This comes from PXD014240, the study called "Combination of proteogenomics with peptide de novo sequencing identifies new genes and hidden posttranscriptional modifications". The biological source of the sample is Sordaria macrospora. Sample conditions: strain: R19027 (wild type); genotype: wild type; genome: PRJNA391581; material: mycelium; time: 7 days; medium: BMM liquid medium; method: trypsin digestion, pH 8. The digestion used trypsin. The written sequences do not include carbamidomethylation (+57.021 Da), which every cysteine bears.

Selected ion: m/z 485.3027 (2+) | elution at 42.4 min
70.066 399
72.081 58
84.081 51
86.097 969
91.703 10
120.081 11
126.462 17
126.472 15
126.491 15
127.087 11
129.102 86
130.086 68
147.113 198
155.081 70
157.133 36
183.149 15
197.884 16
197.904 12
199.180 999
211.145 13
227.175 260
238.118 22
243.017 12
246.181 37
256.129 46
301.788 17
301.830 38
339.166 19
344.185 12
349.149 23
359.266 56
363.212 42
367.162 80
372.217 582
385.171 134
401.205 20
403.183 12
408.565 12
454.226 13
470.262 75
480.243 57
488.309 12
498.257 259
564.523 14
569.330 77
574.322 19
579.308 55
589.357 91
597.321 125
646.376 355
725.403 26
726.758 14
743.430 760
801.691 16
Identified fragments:
ion	m/z
a2	199.180
imm. L/I	86.097
y7	743.430
y7++	372.217
imm. P	70.066
y6	646.376
b2	227.175
internal PGTEL	498.257
y1	147.113
internal PGTE	385.171
internal PGTELV	597.321
y5	589.357
y1-H2O	129.102
internal PG	155.081
y1-NH3	130.086
imm. V	72.081
y3	359.266
imm. K-NH3	84.081
internal PGT	256.129
y7-H2O++	363.212
y2	246.181
internal PGT-H2O	238.118
internal GTEL	401.205
internal LP-CO	183.149
internal LP	211.145
y4	488.309
internal PG-CO	127.087
Call: LLPGTELVK, almost certain, 99%
Modifications: none
Elemental formula: C45H80N10O13
Mass error: +0.2 ppm
Cleavages seen: 7 of 8
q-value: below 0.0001
From protein: Dynein heavy chain, cytoplasmic (SMACR_00761, A0A8S9A2I0)
Location: 428-436
Residues whose order the peaks leave open: none